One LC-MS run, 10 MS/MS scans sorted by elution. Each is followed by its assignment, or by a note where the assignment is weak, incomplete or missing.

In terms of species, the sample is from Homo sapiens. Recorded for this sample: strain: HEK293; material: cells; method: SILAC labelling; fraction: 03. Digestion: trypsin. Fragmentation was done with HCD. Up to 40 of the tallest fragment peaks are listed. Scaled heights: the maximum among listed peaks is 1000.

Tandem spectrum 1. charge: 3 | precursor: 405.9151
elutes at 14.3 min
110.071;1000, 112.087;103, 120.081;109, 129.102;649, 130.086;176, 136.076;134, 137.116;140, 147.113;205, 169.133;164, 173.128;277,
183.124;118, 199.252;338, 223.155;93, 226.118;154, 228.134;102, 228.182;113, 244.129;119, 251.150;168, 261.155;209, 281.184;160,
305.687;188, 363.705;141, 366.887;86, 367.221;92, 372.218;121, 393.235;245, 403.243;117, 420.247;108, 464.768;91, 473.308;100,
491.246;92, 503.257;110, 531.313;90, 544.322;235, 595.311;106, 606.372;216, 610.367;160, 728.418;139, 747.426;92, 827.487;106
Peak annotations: 110.071 = imm(H), 129.102 = y1-H2O, 544.322 = y10 2+, 606.372 = b6, 261.155 = y2, 147.113 = y1, 305.687 = y5 2+, 130.086 = y1-NH3, 251.150 = internal LH, 610.367 = y5, 363.705 = b7-NH3 2+, 372.218 = b7 2+, 244.129 = y2-NH3, 120.081 = b3-H2O 2+, 420.247 = b8-NH3 2+, 228.134 = internal GAV, 473.308 = y4, 223.155 = internal LH-CO, 747.426 = y6
Candidates:
1) KGAVLHHLVNK (prob. 99%)
Formula: C55H94N18O13
Protein match: Chromosome alignment-maintaining phosphoprotein 1 (CHAMP1, Q96JM3)
Residues: 721-731
Taxon: Homo sapiens
Residues the ladder does not order: G2-L5, L8-V9

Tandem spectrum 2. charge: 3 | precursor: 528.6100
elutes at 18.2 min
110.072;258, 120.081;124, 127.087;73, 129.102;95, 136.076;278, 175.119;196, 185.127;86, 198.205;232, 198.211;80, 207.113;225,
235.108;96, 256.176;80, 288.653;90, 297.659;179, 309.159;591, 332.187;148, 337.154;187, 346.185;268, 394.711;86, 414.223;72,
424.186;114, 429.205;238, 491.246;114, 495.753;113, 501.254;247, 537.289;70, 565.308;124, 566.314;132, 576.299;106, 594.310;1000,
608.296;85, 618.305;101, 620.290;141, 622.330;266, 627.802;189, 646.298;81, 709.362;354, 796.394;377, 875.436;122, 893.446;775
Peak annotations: 594.310 = b6, 893.446 = y9, 796.394 = y8, 709.362 = y7, 136.076 = imm(Y), 346.185 = b7 2+, 622.330 = y6, 110.072 = imm(H), 175.119 = y1, 297.659 = b6 2+, 566.314 = a6, 120.081 = b2-NH3 2+, 565.308 = y5, 495.753 = y10 2+, 576.299 = b6-H2O, 288.653 = b6-H2O 2+, 394.711 = b8 2+, 256.176 = b2, 537.289 = b5
Candidates:
1) VRHGSGPPSSGGGLYR (prob. 90%)
Formula: C67H106N24O21
Protein match: Chromobox protein homolog 8 (CBX8, Q9HC52)
Residues: 307-322
Taxon: Homo sapiens
Residues the ladder does not order: V1-R2, H3-S5, G12-Y15

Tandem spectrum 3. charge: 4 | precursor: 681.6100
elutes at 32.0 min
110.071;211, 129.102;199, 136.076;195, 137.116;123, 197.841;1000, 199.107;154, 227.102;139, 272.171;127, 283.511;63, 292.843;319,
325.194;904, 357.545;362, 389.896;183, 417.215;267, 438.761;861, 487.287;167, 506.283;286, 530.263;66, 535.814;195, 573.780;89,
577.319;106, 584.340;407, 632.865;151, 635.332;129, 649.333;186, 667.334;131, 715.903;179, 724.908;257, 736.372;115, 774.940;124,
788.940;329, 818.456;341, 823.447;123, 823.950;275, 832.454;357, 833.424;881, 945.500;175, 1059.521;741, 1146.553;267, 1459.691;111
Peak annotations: 325.194 = b9 3+, 833.424 = y7, 438.761 = b8 2+, 1059.521 = y9, 584.340 = b11 2+, 357.545 = b10 3+, 832.454 = b16 2+, 788.940 = b15 2+, 292.843 = b8 3+, 506.283 = y4, 823.950 = b16-H2O 2+ isotope, 417.215 = y7 2+, 1146.553 = y10, 724.908 = b14 2+, 110.071 = imm(H), 535.814 = b10 2+, 389.896 = b11 3+, 715.903 = b14-H2O 2+, 945.500 = b18 2+, 487.287 = b9 2+, 199.107 = internal PT, 632.865 = b12 2+, 227.102 = internal PE, 272.171 = y2, 823.447 = b16-H2O 2+, 736.372 = y6, 573.780 = y10 2+, 530.263 = y9 2+
Candidates:
1) RRPGAQPLPPPPPSQSPEPTEPHPR via the M+1 peak (prob. 90%)
Formula: C120H188N38O35
Protein match: Methyl-CpG-binding domain protein 1 (MBD1, Q9UIS9)
Residues: 282-306
Taxon: Homo sapiens
Residues the ladder does not order: R1-L8, P13-S14, P17-E18, T20-E21, P22-H23, P24-R25

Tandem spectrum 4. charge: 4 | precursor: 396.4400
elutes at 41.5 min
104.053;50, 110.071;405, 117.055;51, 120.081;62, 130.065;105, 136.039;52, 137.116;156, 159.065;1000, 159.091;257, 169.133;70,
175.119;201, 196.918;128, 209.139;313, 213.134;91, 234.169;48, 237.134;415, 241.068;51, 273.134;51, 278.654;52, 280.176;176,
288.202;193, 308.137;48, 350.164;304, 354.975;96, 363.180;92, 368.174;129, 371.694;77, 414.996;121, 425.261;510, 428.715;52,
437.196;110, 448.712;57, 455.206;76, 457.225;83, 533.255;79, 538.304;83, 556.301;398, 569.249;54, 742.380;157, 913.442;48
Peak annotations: 425.261 = y3, 237.134 = b2, 110.071 = imm(H), 556.301 = y4, 209.139 = a2, 350.164 = b3-H2O, 159.091 = imm(W), 175.119 = y1, 288.202 = y2, 742.380 = y5, 368.174 = b3, 437.196 = b4-H2O, 363.180 = y5-NH3 2+, 213.134 = y3 2+, 457.225 = y7 2+, 371.694 = y5 2+, 455.206 = b4, 448.712 = y7-NH3 2+, 569.249 = b5, 278.654 = y4 2+, 428.715 = y6 2+, 104.053 = imm(M), 913.442 = y7
Candidates:
1) HVMSNTGNWMHIR (prob. 99%)
Formula: C67H103N23O18S2
Protein match: Nucleoporin NUP35 (NUP35, Q8NFH5)
Residues: 202-214
Taxon: Homo sapiens
Residues the ladder does not order: H1-V2

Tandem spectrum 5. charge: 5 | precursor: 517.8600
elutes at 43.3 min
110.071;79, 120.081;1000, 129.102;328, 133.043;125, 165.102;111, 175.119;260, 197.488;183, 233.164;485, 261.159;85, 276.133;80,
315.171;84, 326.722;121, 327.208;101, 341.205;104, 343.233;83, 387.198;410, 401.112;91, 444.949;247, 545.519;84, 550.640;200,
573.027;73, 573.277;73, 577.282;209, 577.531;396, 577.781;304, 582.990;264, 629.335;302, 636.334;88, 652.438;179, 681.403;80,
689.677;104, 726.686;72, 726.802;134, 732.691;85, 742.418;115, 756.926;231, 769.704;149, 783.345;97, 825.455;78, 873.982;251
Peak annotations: 120.081 = imm(F), 233.164 = a2, 387.198 = y3, 629.335 = y6, 582.990 = y16 3+, 175.119 = y1, 873.982 = y16 2+, 756.926 = y14 2+, 550.640 = y15 3+, 133.043 = imm(C(cam)), 742.418 = y7, 689.677 = y18 3+, 636.334 = y17 3+, 261.159 = b2, 732.691 = y19 3+, 315.171 = y6 2+, 276.133 = internal FQ, 110.071 = imm(H), 825.455 = y15 2+
Candidates:
1) LFQEC[+57.0215]C[+57.0215]PHSTDRVVLIGGKPDR via the M+1 peak (prob. 85%)
2) none of these (prob. 15%)
Formula: C110H178N34O34S2
Protein match: Heterogeneous nuclear ribonucleoprotein K (HNRNPK, P61978)
Residues: 180-201
Taxon: Homo sapiens
Residues the ladder does not order: L1-F2, S9-L15, G17-K19, P20-D21

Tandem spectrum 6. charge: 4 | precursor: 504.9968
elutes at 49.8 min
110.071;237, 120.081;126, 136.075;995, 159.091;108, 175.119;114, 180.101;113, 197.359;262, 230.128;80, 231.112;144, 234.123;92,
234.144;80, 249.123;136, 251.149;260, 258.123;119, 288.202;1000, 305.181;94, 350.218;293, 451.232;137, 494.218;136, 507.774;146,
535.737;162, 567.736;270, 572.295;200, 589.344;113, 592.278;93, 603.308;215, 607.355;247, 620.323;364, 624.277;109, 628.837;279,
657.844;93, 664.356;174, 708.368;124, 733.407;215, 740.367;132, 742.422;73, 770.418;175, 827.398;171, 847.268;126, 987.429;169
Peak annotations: 288.202 = y2, 136.075 = imm(Y), 350.218 = b3, 567.736 = y9 2+, 251.149 = b2, 607.355 = b6, 110.071 = imm(H), 603.308 = y5, 770.418 = b7, 827.398 = y7, 987.429 = y8, 535.737 = y9-CH4SO 2+, 494.218 = y8 2+, 740.367 = y6, 258.123 = y4-NH3 2+, 175.119 = y1, 589.344 = b6-H2O, 624.277 = y10 2+, 592.278 = y10-CH4SO 2+, 742.422 = a7
Candidates:
1) IHVLSGYLM[+15.9949]C[+57.0215]SHAEDLR (prob. 99%)
Formula: C86H137N25O27S2
Protein match: WD repeat-containing protein 26 (WDR26, Q9H7D7)
Residues: 250-266
Taxon: Homo sapiens
Residues the ladder does not order: I1-H2, L4-G6, A13-D15

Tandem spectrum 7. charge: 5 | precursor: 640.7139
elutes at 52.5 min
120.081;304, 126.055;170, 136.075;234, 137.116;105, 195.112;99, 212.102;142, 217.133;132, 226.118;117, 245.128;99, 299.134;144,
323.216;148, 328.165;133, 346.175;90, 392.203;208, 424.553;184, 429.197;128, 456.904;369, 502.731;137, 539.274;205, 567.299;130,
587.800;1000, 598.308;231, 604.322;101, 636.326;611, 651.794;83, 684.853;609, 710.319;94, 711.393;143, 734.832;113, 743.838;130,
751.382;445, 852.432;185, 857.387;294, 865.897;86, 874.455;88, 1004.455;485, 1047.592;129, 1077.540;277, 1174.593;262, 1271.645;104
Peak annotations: 587.800 = y11 2+, 636.326 = y12 2+, 684.853 = y13 2+, 1004.455 = b9, 751.382 = y7, 456.904 = y13 3+, 120.081 = imm(F), 857.387 = b8, 1077.540 = y10, 1174.593 = y11, 392.203 = y11 3+, 539.274 = y10 2+, 852.432 = y8, 424.553 = y12 3+, 299.134 = internal PNS, 212.102 = internal PN, 502.731 = b9 2+, 328.165 = internal PFT-H2O, 217.133 = internal FP-CO, 743.838 = b14 2+, 567.299 = y5, 429.197 = b8 2+, 226.118 = internal PQ, 734.832 = b14-H2O 2+, 1271.645 = y12, 195.112 = internal PP, 245.128 = internal FP, 710.319 = b7, 346.175 = internal PFT, 865.897 = b16 2+, 651.794 = b12 2+
Candidates:
1) KSDHGNAFFPNSPSPFTPPPPQTPSPHGTR (prob. 90%)
Formula: C144H207N41O43
Protein match: Son of sevenless homolog 1 (SOS1, Q07889)
Residues: 1241-1270
Taxon: Homo sapiens
Residues the ladder does not order: K1-A7, P10-S12, P13-S14, P15-F16, P21-Q22, P24-S25, P26-R30

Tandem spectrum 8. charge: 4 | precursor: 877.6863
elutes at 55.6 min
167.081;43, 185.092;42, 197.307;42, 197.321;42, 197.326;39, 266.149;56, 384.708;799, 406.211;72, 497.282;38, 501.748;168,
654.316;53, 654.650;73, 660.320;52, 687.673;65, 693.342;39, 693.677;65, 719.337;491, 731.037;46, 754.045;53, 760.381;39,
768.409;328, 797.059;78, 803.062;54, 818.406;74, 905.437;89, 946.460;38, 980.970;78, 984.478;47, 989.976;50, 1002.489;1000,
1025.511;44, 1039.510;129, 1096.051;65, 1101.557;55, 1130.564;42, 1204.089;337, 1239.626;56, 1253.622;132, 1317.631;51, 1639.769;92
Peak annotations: 1002.489 = y10, 384.708 = b7 2+, 719.337 = y7, 1204.089 = b23 2+, 768.409 = b7, 501.748 = y10 2+, 1253.622 = b24 2+, 1039.510 = b20 2+, 905.437 = y9, 980.970 = b19-H2O 2+, 818.406 = y8, 406.211 = y4, 693.677 = b20 3+ isotope, 1096.051 = b21 2+, 1101.557 = y11, 803.062 = b23 3+, 660.320 = b19 3+, 1317.631 = y13, 989.976 = b19 2+, 984.478 = y10-H2O, 731.037 = b21 3+, 167.081 = internal SP-H2O, 185.092 = internal SP, 1130.564 = b22-H2O 2+, 693.342 = b20 3+, 497.282 = b9 2+, 946.460 = b18 2+
Candidates:
1) RRVSGPDPKPGSNC[+57.0215]SPAQSVLSEVPSVPTN[+0.9840]GMAK (prob. 90%)
Formula: C146H243N45O51S2
Protein match: Ubiquitin-like modifier-activating enzyme 1 (UBA1, P22314)
Residues: 10-43
Taxon: Homo sapiens
Residues the ladder does not order: R1-D7, P8-K9, P10-Q18, S22-E23, P28-N30, G31-K34

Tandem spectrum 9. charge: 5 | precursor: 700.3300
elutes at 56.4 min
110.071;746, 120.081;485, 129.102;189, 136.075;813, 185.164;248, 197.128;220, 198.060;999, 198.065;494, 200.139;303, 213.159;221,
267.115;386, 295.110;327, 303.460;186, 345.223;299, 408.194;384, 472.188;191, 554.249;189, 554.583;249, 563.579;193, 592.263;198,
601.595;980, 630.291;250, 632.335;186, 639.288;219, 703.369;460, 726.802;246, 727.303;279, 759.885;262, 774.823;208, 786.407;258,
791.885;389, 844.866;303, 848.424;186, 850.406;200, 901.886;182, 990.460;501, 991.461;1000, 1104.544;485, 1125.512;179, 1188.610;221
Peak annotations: 601.595 = b15 3+, 136.075 = imm(Y), 110.071 = imm(H), 703.369 = y7, 791.885 = y14 2+, 844.866 = b14 2+, 345.223 = y3, 727.303 = b12 2+ isotope, 759.885 = y14-CH4SO 2+, 786.407 = y8-CH4SO, 726.802 = b12 2+, 639.288 = b16 3+, 850.406 = y8, 563.579 = b14 3+, 848.424 = y15 2+, 632.335 = y6, 901.886 = b15 2+
Candidates:
1) DAQHYGGWEHRDVHNIYGLYVHM[+15.9949]ATADGLR (prob. 90%)
Formula: C154H221N47O46S
Protein match: Neutral alpha-glucosidase AB (GANAB, Q14697)
Residues: 559-588
Taxon: Homo sapiens
Residues the ladder does not order: D1-D12, V13-H14, Y17-H22, T25-D27, G28-R30

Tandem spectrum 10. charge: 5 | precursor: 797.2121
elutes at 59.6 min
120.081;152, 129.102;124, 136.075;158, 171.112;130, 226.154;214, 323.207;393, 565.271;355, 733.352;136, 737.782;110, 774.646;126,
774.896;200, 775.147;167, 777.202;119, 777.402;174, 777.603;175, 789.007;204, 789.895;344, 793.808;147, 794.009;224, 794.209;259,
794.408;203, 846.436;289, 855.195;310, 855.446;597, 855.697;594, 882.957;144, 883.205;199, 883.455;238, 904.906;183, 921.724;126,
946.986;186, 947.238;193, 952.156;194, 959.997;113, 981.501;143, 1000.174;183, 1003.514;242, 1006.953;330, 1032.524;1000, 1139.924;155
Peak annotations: 1032.524 = b20 2+, 323.207 = internal PPK, 565.271 = b5, 789.895 = y12 2+, 846.436 = y13 2+, 794.209 = p-NH3 5+ 2nd isotope, 1003.514 = y16 2+, 794.009 = p-NH3 5+ isotope, 794.408 = p-NH3 5+ 3rd isotope, 952.156 = y24 3+, 1000.174 = y26 3+, 136.075 = imm(Y), 1139.924 = y30 3+, 793.808 = p-NH3 5+, 733.352 = y11 2+, 171.112 = a2, 959.997 = y15 2+
Candidates:
1) TPTHQPPKPGSPGRPAC[+57.0215]PLSNLLLQSYEERELQQR (prob. 60%)
2) none of these (prob. 40%)